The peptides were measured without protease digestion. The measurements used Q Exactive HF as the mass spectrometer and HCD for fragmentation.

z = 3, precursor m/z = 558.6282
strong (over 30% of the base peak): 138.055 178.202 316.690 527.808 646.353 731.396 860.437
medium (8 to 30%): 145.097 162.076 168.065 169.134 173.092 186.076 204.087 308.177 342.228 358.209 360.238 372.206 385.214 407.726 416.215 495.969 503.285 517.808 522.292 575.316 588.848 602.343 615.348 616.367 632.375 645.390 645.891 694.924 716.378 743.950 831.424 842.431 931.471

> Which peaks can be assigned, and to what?
- 860.437: y7
- 731.396: y6
- 503.285: y4
- 616.367: y5
- 372.206: b7^2
- 173.092: b2
- 931.471: y8
- 407.726: b8^2
- 615.348: b6
- 308.177: b6^2
- 145.097: a2
- 842.431: y7-H2O

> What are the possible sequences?
#1 ATKISNQAEDLKDQL (99%)

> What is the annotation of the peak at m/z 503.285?
The peak at m/z 503.285 comes from y4, that is, the last 4 residues (KDQL), charge 1+.